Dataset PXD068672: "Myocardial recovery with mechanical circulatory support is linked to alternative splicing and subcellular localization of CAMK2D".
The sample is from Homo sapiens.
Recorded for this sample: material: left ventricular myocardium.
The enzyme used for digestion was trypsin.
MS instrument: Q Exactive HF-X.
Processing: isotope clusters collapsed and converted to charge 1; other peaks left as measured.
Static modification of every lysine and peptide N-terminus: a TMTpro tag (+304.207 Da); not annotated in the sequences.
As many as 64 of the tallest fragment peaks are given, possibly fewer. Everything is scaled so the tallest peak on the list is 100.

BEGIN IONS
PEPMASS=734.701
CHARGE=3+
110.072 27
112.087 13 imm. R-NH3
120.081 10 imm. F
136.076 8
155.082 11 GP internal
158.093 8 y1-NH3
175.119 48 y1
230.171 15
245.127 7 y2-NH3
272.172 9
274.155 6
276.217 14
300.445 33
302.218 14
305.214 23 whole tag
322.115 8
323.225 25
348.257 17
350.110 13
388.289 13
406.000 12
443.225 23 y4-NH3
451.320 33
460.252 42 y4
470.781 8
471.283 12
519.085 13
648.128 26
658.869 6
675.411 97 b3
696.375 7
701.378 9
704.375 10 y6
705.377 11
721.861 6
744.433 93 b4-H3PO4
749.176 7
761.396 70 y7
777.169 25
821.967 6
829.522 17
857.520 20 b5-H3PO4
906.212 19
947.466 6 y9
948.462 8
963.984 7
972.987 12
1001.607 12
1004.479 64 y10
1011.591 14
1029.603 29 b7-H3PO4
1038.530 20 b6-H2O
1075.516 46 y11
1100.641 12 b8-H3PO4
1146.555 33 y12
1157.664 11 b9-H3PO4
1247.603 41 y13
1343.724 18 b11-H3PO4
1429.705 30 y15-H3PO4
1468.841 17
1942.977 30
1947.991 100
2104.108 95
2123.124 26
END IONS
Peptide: RVDS(ph)ITAAGGEGPFPTSR
Estimated probability: 99%
Chemical formula: C85[13C]7H150N25[15N]2O33P | Calculated monoisotopic mass: 2201.0803 Da | Organism: Homo sapiens | Residues the ladder does not order: R1-D3, S4-I5, G10-E11, P13-F14, P15-S17